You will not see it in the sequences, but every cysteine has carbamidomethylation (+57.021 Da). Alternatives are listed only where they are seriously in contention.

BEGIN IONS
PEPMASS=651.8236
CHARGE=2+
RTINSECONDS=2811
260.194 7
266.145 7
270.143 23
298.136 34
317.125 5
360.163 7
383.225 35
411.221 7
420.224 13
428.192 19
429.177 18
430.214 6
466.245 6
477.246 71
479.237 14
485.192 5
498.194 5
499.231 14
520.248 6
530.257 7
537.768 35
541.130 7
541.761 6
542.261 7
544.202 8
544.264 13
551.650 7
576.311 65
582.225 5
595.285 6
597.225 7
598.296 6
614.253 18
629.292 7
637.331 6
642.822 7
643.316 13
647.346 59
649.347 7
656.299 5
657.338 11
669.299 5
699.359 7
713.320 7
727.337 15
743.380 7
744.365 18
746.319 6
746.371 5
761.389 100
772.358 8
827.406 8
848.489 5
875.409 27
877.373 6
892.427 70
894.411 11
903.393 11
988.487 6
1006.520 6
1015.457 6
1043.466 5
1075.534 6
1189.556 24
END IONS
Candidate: IDS[-18.0106]LMNAVGCLK 70%; ID[-18.0106]SLMNAVGCLK 15%
These differ only in where the modification sits.
Precursor neutral mass: 1301.633 Da
Fragment assignments, taking the likeliest candidate: y_2 260.194, a_3 270.143, b_3 298.136, internal-MNA 317.125, a_4 383.225, b_4 411.221, y_3 420.224, internal-S[-18.0106]LMN 428.192, internal-DS[-18.0106]LM 429.177, y_4 477.246, y_10^2 537.768, b_5 542.261, y_5 576.311, y_11^2 595.285, precursor-18^2 642.822, precursor-17^2 643.316, y_6 647.346, b_6 656.299, b_7 727.337, y_7-17 744.365, y_7 761.389, y_8-17 875.409, y_8 892.427, y_9-17 988.487, y_11 1189.556

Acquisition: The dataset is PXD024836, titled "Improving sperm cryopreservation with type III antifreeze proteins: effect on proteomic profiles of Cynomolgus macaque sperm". Experimental condition: organism: Macaca fascicularis; material: sperm. For digestion, trypsin was used. These spectra were measured on timsTOF Pro.